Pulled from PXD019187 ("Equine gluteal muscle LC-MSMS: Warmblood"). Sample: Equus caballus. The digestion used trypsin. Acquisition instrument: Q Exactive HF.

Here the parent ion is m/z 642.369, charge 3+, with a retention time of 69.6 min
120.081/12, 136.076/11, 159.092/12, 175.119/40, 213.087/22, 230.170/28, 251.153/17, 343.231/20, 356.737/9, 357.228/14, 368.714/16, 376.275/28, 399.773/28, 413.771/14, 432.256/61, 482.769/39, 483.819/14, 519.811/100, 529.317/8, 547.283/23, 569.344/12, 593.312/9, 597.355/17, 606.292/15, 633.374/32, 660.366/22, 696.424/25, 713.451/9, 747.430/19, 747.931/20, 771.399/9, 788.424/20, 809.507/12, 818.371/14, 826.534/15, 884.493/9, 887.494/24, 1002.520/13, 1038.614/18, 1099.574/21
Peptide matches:
  (+229.16)-DRLVLPDVQLDASVR (confidence 99%)
Calculated monoisotopic mass: 1924.0945 Da | Share of listed intensity explained: 71% | Cleavages seen: 10 of 14 | Precursor neutral mass: 1924.085 Da | Stretches of unproven order: D1-R2, L3-V4, A12-V14
Peak labels: 175.119 -> y1, 213.087 -> internal PD, 230.170 -> tag ion, 251.153 -> b2^2, 357.228 -> b4^2, 413.771 -> b5^2, 432.256 -> y4, 519.811 -> b7^2, 547.283 -> y5, 569.344 -> b8^2, 597.355 -> b3-NH3, 633.374 -> b9^2, 660.366 -> y6, 696.424 -> b4-NH3, 713.451 -> b4, 747.430 -> b11^2, 747.931 -> b11^2 isotope, 771.399 -> y7-NH3, 788.424 -> y7, 809.507 -> b5-NH3, 826.534 -> b5, 887.494 -> y8, 1002.520 -> y9, 1038.614 -> b7, 1099.574 -> y10